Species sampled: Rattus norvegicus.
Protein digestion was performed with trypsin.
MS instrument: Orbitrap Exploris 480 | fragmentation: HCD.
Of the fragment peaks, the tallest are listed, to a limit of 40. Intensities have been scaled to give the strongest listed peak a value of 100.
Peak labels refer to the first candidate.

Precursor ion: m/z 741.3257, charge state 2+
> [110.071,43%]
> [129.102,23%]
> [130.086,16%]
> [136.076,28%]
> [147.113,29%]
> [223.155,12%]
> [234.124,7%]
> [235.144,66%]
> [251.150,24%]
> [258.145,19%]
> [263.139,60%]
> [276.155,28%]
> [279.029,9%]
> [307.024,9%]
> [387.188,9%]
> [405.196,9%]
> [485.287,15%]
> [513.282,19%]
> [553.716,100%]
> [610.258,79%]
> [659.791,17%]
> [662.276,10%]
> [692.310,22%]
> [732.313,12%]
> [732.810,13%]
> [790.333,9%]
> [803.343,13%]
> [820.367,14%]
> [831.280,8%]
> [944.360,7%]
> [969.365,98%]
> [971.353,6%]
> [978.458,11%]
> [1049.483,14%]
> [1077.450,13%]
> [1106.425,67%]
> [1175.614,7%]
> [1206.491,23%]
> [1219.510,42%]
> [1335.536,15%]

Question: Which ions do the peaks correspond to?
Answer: {"147.11": "y1 +K", "276.16": "y2 +E", "405.20": "y3 +E", "692.31": "y6 +GTE", "820.37": "y7 +Q", "969.37": "y8 +C[+45.9877]", "1106.43": "y9 +H", "553.72": "y9 2+", "1219.51": "y10 +L", "610.26": "y10 2+", "659.79": "y11 2+ +V", "263.14": "b2 +YV", "513.28": "b4 +LH", "662.28": "b5 +C[+45.9877]", "790.33": "b6 +Q", "1077.45": "b9 +GTE", "1206.49": "b10 +E", "1335.54": "b11 +E", "129.10": "y1-H2O", "130.09": "y1-NH3", "258.15": "y2-H2O", "387.19": "y3-H2O", "803.34": "y7-NH3", "235.14": "a2", "485.29": "a4", "732.31": "p-H2O 2+", "732.81": "p-NH3 2+", "223.16": "internal LH-CO", "251.15": "internal LH", "110.07": "immonium H", "136.08": "immonium Y"}

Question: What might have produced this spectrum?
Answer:
1. YVLHC[+45.9877]QGTEEEK, very high

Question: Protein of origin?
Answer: Eukaryotic peptide chain release factor subunit 1 (Etf1, Q5U2Q7), residues 331 to 342.